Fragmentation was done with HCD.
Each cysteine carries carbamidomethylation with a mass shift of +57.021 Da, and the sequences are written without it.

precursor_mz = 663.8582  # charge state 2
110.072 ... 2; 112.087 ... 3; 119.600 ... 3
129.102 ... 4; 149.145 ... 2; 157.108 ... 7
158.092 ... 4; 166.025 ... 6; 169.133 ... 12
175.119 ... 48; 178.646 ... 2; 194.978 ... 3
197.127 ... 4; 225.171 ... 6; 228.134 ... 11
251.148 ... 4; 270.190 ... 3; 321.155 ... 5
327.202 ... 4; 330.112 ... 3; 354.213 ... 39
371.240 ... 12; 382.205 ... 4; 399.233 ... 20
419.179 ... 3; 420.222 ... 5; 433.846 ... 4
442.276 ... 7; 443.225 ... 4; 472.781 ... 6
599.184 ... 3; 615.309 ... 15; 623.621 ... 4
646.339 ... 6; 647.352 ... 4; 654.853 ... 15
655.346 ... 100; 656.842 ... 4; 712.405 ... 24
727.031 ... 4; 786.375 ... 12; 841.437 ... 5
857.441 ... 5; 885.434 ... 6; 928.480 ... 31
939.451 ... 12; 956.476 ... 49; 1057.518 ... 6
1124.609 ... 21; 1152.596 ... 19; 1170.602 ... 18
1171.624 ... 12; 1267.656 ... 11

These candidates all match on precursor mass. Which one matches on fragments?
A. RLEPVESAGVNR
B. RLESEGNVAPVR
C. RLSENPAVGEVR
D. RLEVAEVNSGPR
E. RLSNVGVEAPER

The answer is B. The b and y ions that match come to 7 for A, 16 for B, 6 for C, 7 for D and 5 for E.

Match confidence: 99%
Peak identities: imm(R-NH3) 112.09; y1-H2O 157.11; y1-NH3 158.09; internal PV-CO 169.13; y1 175.12; internal PV 197.13; b2 270.19; y3-NH3 354.21; y3 371.24; b3-NH3 382.21; b3 399.23; y4 442.28; b8^2+ 443.23; b5 615.31; p-H2O^2+ 654.85; p-NH3^2+ 655.35; y7 712.41; b7 786.38; y8 841.44; a8 857.44; b8 885.43; y9 928.48; b9-NH3 939.45; b9 956.48; y10 1057.52; b11 1152.60; y11 1170.60